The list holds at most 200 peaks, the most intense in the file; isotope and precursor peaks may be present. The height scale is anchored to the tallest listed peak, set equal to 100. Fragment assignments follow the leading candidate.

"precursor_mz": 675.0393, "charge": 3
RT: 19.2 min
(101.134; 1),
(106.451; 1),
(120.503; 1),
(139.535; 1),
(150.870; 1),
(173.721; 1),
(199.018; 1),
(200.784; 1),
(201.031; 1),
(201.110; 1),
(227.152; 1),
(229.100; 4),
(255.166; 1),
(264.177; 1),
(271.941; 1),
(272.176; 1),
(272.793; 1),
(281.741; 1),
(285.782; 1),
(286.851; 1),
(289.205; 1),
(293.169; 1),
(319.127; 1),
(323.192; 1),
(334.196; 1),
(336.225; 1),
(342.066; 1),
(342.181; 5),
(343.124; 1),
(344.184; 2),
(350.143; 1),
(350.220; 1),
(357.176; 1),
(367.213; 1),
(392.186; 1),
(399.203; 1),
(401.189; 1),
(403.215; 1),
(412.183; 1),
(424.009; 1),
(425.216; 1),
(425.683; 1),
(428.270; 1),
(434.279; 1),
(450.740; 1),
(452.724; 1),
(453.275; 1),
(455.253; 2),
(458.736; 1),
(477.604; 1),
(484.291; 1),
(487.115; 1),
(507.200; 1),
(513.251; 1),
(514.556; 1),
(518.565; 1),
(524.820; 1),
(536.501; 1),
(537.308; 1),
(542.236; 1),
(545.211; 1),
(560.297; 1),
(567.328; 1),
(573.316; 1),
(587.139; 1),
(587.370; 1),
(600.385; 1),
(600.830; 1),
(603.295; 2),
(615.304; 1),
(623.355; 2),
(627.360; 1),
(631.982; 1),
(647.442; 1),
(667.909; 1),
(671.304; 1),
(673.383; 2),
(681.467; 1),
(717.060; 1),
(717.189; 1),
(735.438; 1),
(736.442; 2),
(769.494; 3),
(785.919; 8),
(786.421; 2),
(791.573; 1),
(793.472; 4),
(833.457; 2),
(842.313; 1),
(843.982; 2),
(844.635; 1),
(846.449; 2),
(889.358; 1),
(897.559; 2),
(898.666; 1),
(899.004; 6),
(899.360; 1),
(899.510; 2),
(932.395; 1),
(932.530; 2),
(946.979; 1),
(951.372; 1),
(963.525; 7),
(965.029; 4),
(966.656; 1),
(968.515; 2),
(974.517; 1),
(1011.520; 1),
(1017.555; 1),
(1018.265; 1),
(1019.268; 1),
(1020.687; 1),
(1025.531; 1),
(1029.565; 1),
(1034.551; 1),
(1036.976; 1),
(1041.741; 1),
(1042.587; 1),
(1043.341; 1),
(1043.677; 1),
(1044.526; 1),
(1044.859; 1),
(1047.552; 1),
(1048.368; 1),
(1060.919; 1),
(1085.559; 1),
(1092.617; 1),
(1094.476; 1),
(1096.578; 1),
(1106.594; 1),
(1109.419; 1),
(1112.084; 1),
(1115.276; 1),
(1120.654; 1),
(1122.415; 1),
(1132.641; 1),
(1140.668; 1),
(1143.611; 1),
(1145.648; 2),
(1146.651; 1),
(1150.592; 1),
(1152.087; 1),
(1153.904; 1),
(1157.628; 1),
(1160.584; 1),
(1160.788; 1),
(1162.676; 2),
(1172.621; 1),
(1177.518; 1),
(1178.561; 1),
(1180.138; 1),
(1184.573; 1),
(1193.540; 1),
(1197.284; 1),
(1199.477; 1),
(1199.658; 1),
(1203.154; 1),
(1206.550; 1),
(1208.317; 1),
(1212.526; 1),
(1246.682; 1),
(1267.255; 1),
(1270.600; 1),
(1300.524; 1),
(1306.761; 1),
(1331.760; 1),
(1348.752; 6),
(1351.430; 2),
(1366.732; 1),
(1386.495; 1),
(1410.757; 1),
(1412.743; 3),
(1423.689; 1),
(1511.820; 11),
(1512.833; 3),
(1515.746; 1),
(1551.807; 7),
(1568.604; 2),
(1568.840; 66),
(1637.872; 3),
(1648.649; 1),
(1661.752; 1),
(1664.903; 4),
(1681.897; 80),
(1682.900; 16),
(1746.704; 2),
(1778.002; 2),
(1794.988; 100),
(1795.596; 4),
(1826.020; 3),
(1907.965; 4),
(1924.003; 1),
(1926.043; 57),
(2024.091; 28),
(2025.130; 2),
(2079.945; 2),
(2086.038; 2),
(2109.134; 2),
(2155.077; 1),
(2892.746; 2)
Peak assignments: 623.36 = y5 | 736.44 = y6 | 793.47 = y7 | 524.82 = y9^2+ | 1162.68 = y10 | 1348.75 = y11 | 1511.82 = y12 | 1568.84 = y13 | 1681.90 = y14 | 1794.99 = y15 | 1926.04 = y16 | 963.53 = y16^2+ | 229.10 = b2 | 342.18 = b3 | 932.53 = y8-NH3 | 1145.65 = y10-NH3 | 1551.81 = y13-NH3 | 1664.90 = y14-NH3 | 1778.00 = y15-NH3 | 1146.65 = y10-NH3 13C | 1512.83 = y12 13C | 1682.90 = y14 13C
Potential peptides:
1) PMILGYWNVRGLTHPIR (99%)
Chemical formula: C94H147N27O21S | Calculated monoisotopic mass: 2022.0986 Da | Error: -1.2 ppm | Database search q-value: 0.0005 | Protein: Glutathione S-transferase Mu 1 (Gstm1, P10649) | Residues: 2-18

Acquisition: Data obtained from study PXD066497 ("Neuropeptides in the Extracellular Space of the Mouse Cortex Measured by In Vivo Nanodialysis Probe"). Source species: Mus musculus. The workflow contained no protease digestion step. Spectra were acquired on timsTOF Pro.